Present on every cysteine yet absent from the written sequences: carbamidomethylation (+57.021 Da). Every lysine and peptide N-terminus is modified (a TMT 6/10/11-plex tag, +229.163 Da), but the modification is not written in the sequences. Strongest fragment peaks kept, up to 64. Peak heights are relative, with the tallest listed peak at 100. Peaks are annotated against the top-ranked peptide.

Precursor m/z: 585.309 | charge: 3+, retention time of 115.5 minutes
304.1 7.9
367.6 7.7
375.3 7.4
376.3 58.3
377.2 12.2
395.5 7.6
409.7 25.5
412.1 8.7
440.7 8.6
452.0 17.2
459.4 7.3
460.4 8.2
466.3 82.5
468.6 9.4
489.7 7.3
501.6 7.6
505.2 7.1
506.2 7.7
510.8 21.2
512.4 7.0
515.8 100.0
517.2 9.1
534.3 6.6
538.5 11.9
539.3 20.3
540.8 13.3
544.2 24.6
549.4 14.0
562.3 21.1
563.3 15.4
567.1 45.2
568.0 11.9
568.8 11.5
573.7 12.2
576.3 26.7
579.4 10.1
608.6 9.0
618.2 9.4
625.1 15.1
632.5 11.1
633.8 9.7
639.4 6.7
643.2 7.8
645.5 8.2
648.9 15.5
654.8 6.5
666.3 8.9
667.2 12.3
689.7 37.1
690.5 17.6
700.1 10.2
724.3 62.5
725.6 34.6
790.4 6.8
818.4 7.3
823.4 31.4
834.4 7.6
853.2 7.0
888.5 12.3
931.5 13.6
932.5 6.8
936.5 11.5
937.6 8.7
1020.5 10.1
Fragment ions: y2 +ER (304.1) | y3 +A (375.3) | y5 +EY (667.2) | y6 +G (724.3) | y7 +V (823.4) | y7 2+ (412.1) | y8 +I (936.5) | y8 2+ (468.6) | b4 (632.5) | b5 +W (818.4) | b6 +I (931.5) | b6 2+ (466.3) | b7 2+ +V (515.8) | b8 2+ +G (544.2) | b11 2+ +EYA (725.6) | precursor-H2O 3+ (579.4) | b6 iso1 (932.5) | y8 iso1 (937.6)
Assignment: AAM[+15.9949]IWIVGEYAER
Confidence: secure
Mods: oxidation on M3
Formula: C77[13C]4H125N18[15N]O22S
Order not shown by the fragments: A1-I4, E9-Y10, E12-R13

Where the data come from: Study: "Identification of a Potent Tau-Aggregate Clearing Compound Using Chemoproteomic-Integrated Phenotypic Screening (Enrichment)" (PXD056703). The sample was taken from Homo sapiens. Sample details: strain: SH-SY5Y; material: cell lysate; extract: streptavidin enrichment of probe-labelled proteins. The peptides come from proteins digested with trypsin. Instrument used: Orbitrap Fusion Lumos. Fragmentation used: CID. Expect fragment mass errors of up to 0.5 m/z.